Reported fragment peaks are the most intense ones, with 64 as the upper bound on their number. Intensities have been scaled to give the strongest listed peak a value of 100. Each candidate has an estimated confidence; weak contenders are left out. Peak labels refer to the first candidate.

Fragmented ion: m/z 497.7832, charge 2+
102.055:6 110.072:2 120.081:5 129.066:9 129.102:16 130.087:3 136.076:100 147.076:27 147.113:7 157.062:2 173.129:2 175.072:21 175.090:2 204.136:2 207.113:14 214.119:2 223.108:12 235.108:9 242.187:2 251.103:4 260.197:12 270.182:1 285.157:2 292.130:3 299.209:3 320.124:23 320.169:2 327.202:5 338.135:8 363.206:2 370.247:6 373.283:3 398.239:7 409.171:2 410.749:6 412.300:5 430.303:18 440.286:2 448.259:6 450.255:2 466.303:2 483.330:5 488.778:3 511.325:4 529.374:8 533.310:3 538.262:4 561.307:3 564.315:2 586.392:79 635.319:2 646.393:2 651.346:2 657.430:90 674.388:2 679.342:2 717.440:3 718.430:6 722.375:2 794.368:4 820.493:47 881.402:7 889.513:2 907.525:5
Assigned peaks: 129.066 -> internal-AG | 129.102 -> y1-H2O+ | 130.087 -> y1-NH3+ | 136.076 -> imm. Y | 147.076 -> a2+ | 147.113 -> y1+ | 157.062 -> b2-H2O+ | 175.072 -> b2+ | 207.113 -> internal-YA-CO | 214.119 -> internal-GVG | 223.108 -> internal-SY-CO | 235.108 -> internal-YA | 242.187 -> y2-H2O+ | 251.103 -> internal-SY | 260.197 -> y2+ | 270.182 -> internal-VGL | 285.157 -> internal-AGVG | 292.130 -> internal-YAG | 320.124 -> b3-H2O+ | 327.202 -> internal-GVGL | 338.135 -> b3+ | 373.283 -> y3+ | 409.171 -> b4+ | 410.749 -> y8++ | 430.303 -> y4+ | 488.778 -> prec-H2O++ | 529.374 -> y5+ | 586.392 -> y6+ | 657.430 -> y7+ | 820.493 -> y8+ | 889.513 -> y9-H2O+ | 907.525 -> y9+
First choice: SSYAGVGLLK
P(correct): 99%
Other candidates: -
PTMs: none; Theoretical neutral mass: 993.5495 Da; Error: +2.4 ppm; Taxon: Cellulophaga lytica; Residues the ladder does not order: none
Probable second peptide in the scan: LSDDLEFR, charge 2, m/z 497.75; its peaks: 564.315 -> y4+ | 679.342 -> y5+ | 794.368 -> y6+ | 881.402 -> y7+

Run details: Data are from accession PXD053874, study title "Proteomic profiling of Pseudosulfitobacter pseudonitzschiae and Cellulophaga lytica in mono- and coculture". Organisms in this study: Cellulophaga lytica and Pseudosulfitobacter pseudonitzschiae. Sample details: material: cells from agar colonies; medium: RMAR agar (1.2% agar). Digestion was done with trypsin. Acquisition: HCD on Orbitrap Exploris 480.